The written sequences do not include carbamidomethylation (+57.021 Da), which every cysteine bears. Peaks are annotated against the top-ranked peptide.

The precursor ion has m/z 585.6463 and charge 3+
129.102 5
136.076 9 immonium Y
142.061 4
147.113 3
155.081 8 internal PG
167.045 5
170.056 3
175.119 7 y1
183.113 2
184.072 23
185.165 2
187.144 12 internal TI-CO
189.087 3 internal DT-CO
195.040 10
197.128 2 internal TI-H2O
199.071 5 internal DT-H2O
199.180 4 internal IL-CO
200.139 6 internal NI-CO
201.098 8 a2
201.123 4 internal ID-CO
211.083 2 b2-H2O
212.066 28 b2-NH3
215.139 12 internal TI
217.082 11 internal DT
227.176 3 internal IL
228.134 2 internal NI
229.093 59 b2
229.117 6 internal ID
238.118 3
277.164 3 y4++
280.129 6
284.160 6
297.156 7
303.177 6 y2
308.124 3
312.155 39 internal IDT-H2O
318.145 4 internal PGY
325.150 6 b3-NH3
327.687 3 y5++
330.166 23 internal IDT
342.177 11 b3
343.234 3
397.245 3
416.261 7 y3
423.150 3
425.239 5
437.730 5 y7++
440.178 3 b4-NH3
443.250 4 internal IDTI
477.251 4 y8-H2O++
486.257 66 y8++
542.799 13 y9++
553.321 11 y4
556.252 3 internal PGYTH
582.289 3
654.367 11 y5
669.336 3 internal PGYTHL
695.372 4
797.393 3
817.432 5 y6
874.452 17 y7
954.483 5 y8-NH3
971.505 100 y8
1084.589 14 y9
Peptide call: NNIDTILPGYTHLQR
Assignment confidence: 99%
Elemental formula: C77H123N23O24; Theoretical neutral mass: 1753.9111 Da; Backbone bonds with an ion: 11 of 14; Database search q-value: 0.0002; From protein: Argininosuccinate lyase (argH, A3DBU0); Position in protein: 144-158; Taxon: Acetivibrio thermocellus; Observed mass: 1753.917 Da

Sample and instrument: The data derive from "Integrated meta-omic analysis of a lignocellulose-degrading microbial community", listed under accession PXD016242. A cellulose-degrading, methane-producing microbial consortium (SEM1b) enriched from a biogas reactor was grown on spruce cellulose and sampled over its life cycle at eight time points in triplicate flasks. Metaproteomics, with metatranscriptomics and metabolomics, was used to estimate absolute protein and RNA levels and protein-to-RNA ratios per population over time. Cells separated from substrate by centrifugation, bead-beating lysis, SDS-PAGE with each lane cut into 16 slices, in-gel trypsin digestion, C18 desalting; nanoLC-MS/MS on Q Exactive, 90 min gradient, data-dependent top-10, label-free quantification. The sample: organism: SEM1b microbial consortium (Ruminiclostridium thermocellum, Coprothermobacter proteolyticus, Methanothermobacter thermautotrophicus and others); material: cells from culture; medium: spruce cellulose medium; time: 23 h. Proteolysis: trypsin. MS/MS on Q Exactive, fragmentation by HCD.